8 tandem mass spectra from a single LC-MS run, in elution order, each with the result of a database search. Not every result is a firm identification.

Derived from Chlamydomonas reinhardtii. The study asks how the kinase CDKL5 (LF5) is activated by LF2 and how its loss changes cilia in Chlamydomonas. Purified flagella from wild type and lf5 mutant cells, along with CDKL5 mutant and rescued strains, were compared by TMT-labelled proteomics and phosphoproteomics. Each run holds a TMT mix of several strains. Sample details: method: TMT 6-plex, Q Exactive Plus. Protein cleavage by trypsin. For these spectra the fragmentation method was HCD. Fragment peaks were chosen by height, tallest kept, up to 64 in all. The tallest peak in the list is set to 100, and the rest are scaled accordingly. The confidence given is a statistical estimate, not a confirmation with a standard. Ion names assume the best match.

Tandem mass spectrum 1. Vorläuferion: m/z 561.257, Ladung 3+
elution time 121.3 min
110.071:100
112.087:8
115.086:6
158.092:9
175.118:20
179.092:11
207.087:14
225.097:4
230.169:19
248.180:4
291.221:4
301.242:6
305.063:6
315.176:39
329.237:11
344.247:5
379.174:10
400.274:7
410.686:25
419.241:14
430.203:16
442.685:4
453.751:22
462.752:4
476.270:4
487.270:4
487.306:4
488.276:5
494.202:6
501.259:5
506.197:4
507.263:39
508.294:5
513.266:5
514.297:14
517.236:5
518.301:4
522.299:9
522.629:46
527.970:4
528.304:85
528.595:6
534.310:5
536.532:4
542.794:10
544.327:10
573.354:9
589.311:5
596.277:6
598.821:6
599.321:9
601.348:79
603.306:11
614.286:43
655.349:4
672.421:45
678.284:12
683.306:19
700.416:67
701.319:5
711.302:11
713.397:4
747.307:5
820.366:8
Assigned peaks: 175.12 is y1, 379.17 is y3, 494.20 is y4, 329.24 is b1, 400.27 is b2, 487.31 is b3, 544.33 is b4, 601.35 is b5, 700.42 is b6, 419.24 is b7²⁺, 462.75 is b8²⁺, 158.09 is y1-NH3, 315.18 is y3-CH4SO, 430.20 is y4-CH4SO, 747.31 is y7-H3PO4, 442.69 is y8-H3PO4²⁺, 453.75 is b8-H2O²⁺, 603.31 is b11-H3PO4²⁺, 301.24 is a1, 573.35 is a5, 672.42 is a6, 528.60 is parent-H3PO4³⁺, 110.07 is immonium H, 112.09 is immonium R-NH3, 230.17 is whole tag
Best match: [+229.1629]-VASGGVHSPS[+79.9663]N[+0.9840]GM[+15.9949]R 0.40
Precursor neutral mass: 1680.749 Da

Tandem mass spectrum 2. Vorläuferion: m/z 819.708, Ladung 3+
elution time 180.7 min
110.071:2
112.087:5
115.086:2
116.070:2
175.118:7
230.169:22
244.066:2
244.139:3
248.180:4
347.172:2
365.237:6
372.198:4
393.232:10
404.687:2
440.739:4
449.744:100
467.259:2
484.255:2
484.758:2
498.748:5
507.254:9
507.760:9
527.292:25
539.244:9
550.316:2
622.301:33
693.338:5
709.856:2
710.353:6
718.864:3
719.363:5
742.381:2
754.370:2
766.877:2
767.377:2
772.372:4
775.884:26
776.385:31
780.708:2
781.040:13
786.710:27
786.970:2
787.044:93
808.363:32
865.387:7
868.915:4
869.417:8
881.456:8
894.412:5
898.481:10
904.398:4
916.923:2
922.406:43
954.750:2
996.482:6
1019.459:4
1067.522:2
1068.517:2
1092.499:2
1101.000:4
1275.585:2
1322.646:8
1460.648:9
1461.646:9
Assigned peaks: 175.12 is y1, 393.23 is b1, 622.30 is b3, 693.34 is b4, 808.36 is b5, 865.39 is b6, 922.41 is b7, 1019.46 is b8, 1460.65 is b13, 244.14 is y2-H2O, 527.29 is y5-H2O, 898.48 is y9-H3PO4, 449.74 is y9-H3PO4²⁺, 507.25 is y10-H3PO4²⁺, 718.86 is y15-H3PO4²⁺, 775.88 is y17-H3PO4²⁺, 868.92 is y19-H3PO4²⁺, 904.40 is b7-H2O, 1092.50 is b21-H3PO4²⁺, 365.24 is a1, 894.41 is a7, 786.71 is parent-H3PO4³⁺, 539.24 is internal-PPGTAN[+0.9840], 112.09 is immonium R-NH3, 230.17 is whole tag, 507.76 is y10-H3PO4²⁺+i, 719.36 is y15-H3PO4²⁺+i, 776.39 is y17-H3PO4²⁺+i, 787.04 is parent-H3PO4³⁺+i, 869.42 is y19-H3PO4²⁺+i, 1461.65 is b13+i
Best match: [+229.1629]-YNDADGGPPGTAN[+0.9840]GGT[+79.9663]RPSVSR picked at isotope +1 0.90
Modified residues: a TMT 6/10/11-plex tag on the N-terminus, deamidation on N13 and phosphorylation on T16; Elemental formula: C95[13C]4H156N30[15N]O40P; Precursor neutral mass: 2456.102 Da (M+1 peak)

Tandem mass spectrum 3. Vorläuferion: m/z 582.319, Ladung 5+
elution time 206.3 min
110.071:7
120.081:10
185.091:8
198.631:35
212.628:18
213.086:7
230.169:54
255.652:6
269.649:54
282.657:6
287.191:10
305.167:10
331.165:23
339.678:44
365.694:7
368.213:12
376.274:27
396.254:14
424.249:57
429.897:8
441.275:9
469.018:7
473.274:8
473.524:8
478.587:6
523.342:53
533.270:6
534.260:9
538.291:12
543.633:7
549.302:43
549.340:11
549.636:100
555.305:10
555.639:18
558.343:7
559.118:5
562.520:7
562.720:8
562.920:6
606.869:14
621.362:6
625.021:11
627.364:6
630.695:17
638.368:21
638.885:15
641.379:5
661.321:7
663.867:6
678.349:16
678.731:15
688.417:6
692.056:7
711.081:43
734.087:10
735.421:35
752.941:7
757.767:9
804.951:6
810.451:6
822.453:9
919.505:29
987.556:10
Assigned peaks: 376.27 is y1, 523.34 is y2, 638.37 is y3, 735.42 is y4, 368.21 is y4²⁺, 822.45 is y5, 919.51 is y6, 638.89 is y7²⁺, 688.42 is y8²⁺, 752.94 is y9²⁺, 810.45 is y10²⁺, 678.73 is y12³⁺, 711.08 is y13³⁺, 287.19 is b1, 424.25 is b2, 212.63 is b2²⁺, 538.29 is b3, 269.65 is b3²⁺, 305.17 is b4²⁺, 678.35 is b5-H3PO4, 339.68 is b5-H3PO4²⁺, 396.25 is a2, 562.52 is parent-H3PO4⁵⁺, 185.09 is internal-PS, 213.09 is internal-PD, 627.36 is internal-PGK[+229.1629]D, 110.07 is immonium H, 120.08 is immonium F, 230.17 is whole tag, 562.72 is parent-H3PO4⁵⁺+i, 562.92 is parent-H3PO4⁵⁺+2i
Best match: [+229.1629]-GHNAS[+79.9663]PGK[+229.1629]DEVK[+229.1629]PSPDFK[+229.1629] picked at isotope +1 0.99
Modified residues: a TMT 6/10/11-plex tag on the N-terminus, phosphorylation on S5, a TMT 6/10/11-plex tag on K8, a TMT 6/10/11-plex tag on K12 and a TMT 6/10/11-plex tag on K18; Elemental formula: C115[13C]16H209N28[15N]4O39P; Precursor neutral mass: 2906.559 Da (M+1 peak)

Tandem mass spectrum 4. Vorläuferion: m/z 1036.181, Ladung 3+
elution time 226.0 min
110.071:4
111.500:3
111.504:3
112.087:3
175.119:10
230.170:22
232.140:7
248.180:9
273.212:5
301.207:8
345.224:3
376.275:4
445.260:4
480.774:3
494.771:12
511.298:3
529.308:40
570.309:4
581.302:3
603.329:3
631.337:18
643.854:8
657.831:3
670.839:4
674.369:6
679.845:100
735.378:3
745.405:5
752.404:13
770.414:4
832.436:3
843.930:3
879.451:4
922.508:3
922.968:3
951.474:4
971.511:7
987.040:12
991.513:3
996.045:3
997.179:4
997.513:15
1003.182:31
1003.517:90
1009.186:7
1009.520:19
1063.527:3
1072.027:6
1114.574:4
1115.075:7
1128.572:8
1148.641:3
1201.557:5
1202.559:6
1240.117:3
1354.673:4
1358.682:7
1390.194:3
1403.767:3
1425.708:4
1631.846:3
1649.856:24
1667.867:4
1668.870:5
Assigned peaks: 175.12 is y1, 232.14 is y2, 345.22 is y3, 529.31 is y5, 770.41 is y8, 301.21 is b1, 445.26 is b3, 603.33 is b5, 674.37 is b6, 745.41 is b7, 832.44 is b8, 494.77 is b9²⁺, 1358.68 is b13, 679.85 is b13²⁺, 511.30 is y5-H2O, 752.40 is y8-H2O, 922.51 is y10-H2O, 1649.86 is y19-H3PO4, 971.51 is b9-NH3, 670.84 is b13-H2O²⁺, 1240.12 is b27-H3PO4²⁺, 273.21 is a1, 1003.18 is parent-H3PO4³⁺, 112.09 is immonium R-NH3, 230.17 is whole tag, 1003.52 is parent-H3PO4³⁺+i
Best match: [+229.1629]-AGSSAAASRPGTN[+0.9840]GS[+79.9663]LAASGPSGLPGSPSLGR picked at isotope +1 0.90
Modified residues: a TMT 6/10/11-plex tag on the N-terminus, deamidation on N13 and phosphorylation on S15; Elemental formula: C122[13C]4H211N39[15N]O49P; Precursor neutral mass: 3105.521 Da (M+1 peak)

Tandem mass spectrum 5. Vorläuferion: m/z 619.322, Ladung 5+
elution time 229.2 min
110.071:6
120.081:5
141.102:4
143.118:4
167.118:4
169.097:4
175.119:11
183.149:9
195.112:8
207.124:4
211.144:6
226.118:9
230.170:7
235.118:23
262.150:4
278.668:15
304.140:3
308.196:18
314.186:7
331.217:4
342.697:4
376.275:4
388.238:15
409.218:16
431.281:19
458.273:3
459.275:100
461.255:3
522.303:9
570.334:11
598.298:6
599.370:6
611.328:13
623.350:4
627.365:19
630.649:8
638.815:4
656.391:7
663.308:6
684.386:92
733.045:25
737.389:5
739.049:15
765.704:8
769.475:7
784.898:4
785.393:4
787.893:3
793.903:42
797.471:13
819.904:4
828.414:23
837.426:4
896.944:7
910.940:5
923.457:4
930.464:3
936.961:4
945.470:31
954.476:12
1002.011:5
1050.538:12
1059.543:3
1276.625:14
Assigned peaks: 175.12 is y1, 262.15 is y2, 409.22 is y3, 522.30 is y4, 623.35 is y5, 737.39 is y6, 923.46 is y8, 1276.63 is y13, 638.82 is y13²⁺, 793.90 is y16²⁺, 663.31 is y19³⁺, 765.70 is y22³⁺, 331.22 is b1, 388.24 is b2, 459.28 is b3, 627.37 is b5, 684.39 is b6, 797.47 is b7, 784.90 is y16-H2O²⁺, 785.39 is y16-NH3²⁺, 828.41 is y17-H3PO4²⁺, 896.94 is y18-H3PO4²⁺, 945.47 is y19-H3PO4²⁺, 1002.01 is y20-H3PO4²⁺, 1050.54 is y21-H3PO4²⁺, 431.28 is a3, 599.37 is a5, 656.39 is a6, 769.48 is a7, 141.10 is internal-AP-CO, 167.12 is internal-PP-CO, 169.10 is internal-AP, 183.15 is internal-LP-CO, 195.11 is internal-PP, 207.12 is internal-PH-CO, 211.14 is internal-LP, 226.12 is internal-GAP, 235.12 is internal-PH, 308.20 is internal-LPP, 110.07 is immonium H, 120.08 is immonium F, 230.17 is whole tag
Best match: [+229.1629]-TGAPAGLPPLPHS[+79.9663]PGRPGAGAGENTLFSR picked at isotope +1 0.99
Modified residues: a TMT 6/10/11-plex tag on the N-terminus and phosphorylation on S13; Elemental formula: C130[13C]4H213N39[15N]O42P; Precursor neutral mass: 3091.574 Da (M+1 peak)

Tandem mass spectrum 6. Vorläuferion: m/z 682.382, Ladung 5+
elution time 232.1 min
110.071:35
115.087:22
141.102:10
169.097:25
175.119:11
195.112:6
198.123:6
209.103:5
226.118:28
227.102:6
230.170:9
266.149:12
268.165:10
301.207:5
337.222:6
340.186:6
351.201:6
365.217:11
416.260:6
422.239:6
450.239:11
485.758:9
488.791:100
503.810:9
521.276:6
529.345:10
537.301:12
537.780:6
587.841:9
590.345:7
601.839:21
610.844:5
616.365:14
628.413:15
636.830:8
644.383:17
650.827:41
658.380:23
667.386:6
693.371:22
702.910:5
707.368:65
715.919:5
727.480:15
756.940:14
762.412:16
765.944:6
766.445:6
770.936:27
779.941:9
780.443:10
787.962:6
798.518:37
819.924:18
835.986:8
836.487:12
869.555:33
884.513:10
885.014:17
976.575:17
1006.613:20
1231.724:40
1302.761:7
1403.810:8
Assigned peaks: 175.12 is y1, 416.26 is y3, 529.35 is y4, 628.41 is y5, 727.48 is y6, 798.52 is y7, 869.56 is y8, 1006.61 is y9, 503.81 is y9²⁺, 1231.72 is y11, 616.37 is y11²⁺, 1302.76 is y12, 1403.81 is y13, 835.99 is y16²⁺, 884.51 is y17²⁺, 301.21 is b1, 537.78 is b7²⁺, 650.83 is b9²⁺, 707.37 is b10²⁺, 819.92 is b12²⁺, 976.58 is b7-H3PO4, 488.79 is b7-H3PO4²⁺, 601.84 is b9-H3PO4²⁺, 658.38 is b10-H3PO4²⁺, 770.94 is b12-H3PO4²⁺, 141.10 is internal-PA-CO, 169.10 is internal-PA, 195.11 is internal-PP, 198.12 is internal-PQ-CO, 209.10 is internal-HA, 226.12 is internal-PQ, 227.10 is internal-PE, 266.15 is internal-PPA, 268.17 is internal-PAV, 340.19 is internal-PEL, 365.22 is internal-PPAV, 537.30 is internal-PPAVTA, 110.07 is immonium H, 230.17 is whole tag, 836.49 is y16²⁺+i, 885.01 is y17²⁺+i
Best match: [+229.1629]-AIERPPT[+79.9663]PELPQPPAVTAPQHAAVVLLQR picked at isotope +2 0.99
Modified residues: a TMT 6/10/11-plex tag on the N-terminus and phosphorylation on T7; Elemental formula: C148[13C]4H251N41[15N]O44P; Precursor neutral mass: 3406.874 Da (M+2 peak)

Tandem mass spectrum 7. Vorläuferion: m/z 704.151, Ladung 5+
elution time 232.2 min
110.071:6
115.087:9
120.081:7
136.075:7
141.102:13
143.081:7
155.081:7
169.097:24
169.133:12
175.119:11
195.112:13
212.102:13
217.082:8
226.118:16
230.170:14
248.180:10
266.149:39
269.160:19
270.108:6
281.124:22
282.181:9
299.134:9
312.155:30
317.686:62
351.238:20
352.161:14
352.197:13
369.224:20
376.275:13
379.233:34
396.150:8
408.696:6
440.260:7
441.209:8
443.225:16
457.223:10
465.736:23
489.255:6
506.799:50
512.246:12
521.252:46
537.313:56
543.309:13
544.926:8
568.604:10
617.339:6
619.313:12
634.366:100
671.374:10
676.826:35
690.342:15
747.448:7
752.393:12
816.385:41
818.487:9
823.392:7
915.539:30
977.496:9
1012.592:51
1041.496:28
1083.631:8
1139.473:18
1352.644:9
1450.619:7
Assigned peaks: 175.12 is y1, 369.22 is y3, 440.26 is y4, 537.31 is y5, 269.16 is y5²⁺, 634.37 is y6, 317.69 is y6²⁺, 747.45 is y7, 818.49 is y8, 915.54 is y9, 1012.59 is y10, 506.80 is y10²⁺, 1083.63 is y11, 543.31 is b5, 690.34 is b6, 1139.47 is b10, 1450.62 is b13, 352.20 is y3-NH3, 617.34 is y6-NH3, 816.39 is b8-H3PO4, 1041.50 is b10-H3PO4, 1352.64 is b13-H3PO4, 115.09 is internal-AA-CO, 141.10 is internal-AP-CO, 143.08 is internal-AA, 155.08 is internal-PG, 169.10 is internal-AP, 195.11 is internal-PP, 212.10 is internal-PGG, 217.08 is internal-SE, 226.12 is internal-PQ, 266.15 is internal-APP, 270.11 is internal-DPG, 282.18 is internal-LAP, 299.13 is internal-PGGS, 312.16 is internal-PVD, 379.23 is internal-LAPP, 441.21 is internal-PGGSAA, 230.17 is whole tag
Best match: [+229.1629]-AAGGGM[+15.9949]GS[+79.9663]PQPVDPGGSAAAAASELAPPALPPAPPR picked at isotope +1 0.90
Modified residues: a TMT 6/10/11-plex tag on the N-terminus, oxidation on M6 and phosphorylation on S8; Elemental formula: C146[13C]4H241N41[15N]O51PS; Precursor neutral mass: 3515.719 Da (M+1 peak)

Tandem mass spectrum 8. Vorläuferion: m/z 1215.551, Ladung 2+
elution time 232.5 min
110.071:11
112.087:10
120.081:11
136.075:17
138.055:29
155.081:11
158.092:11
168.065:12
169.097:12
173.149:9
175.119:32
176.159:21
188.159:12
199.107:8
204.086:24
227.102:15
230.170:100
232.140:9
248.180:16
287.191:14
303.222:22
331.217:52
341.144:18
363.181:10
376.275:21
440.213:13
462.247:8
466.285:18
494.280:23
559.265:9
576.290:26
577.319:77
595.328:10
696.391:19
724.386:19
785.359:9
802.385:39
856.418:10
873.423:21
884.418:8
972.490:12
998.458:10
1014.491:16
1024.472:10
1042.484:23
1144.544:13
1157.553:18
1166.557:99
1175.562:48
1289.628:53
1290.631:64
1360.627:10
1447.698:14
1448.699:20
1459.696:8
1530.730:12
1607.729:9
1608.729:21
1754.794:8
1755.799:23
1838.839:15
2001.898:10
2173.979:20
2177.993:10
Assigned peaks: 175.12 is y1, 232.14 is y2, 363.18 is y3, 462.25 is y4, 576.29 is y5, 802.39 is y7, 873.42 is y8, 972.49 is y9, 1289.63 is y12, 1447.70 is y14, 1607.73 is y15, 1754.79 is y16, 331.22 is b1, 494.28 is b2, 158.09 is y1-NH3, 559.27 is y5-NH3, 785.36 is y7-NH3, 577.32 is b3-H3PO4, 724.39 is b4-H3PO4, 884.42 is b5-H3PO4, 1042.48 is b7-H3PO4, 303.22 is a1, 466.29 is a2, 155.08 is internal-PG, 169.10 is internal-AP, 199.11 is internal-TP, 227.10 is internal-PE, 341.14 is internal-PEN, 440.21 is internal-PENV, 112.09 is immonium R-NH3, 120.08 is immonium F, 136.08 is immonium Y, 230.17 is whole tag, 1290.63 is y12+i, 1448.70 is y14+i, 1608.73 is y15+i, 1755.80 is y16+i
Best match: [+229.1629]-TYT[+79.9663]FC[+57.0215]GTPGYVAPENVMGR picked at isotope +1 0.99
Modified residues: a TMT 6/10/11-plex tag on the N-terminus, phosphorylation on T3 and carbamidomethylation on C5; Elemental formula: C101[13C]4H159N25[15N]O34PS2; Precursor neutral mass: 2429.087 Da (M+1 peak)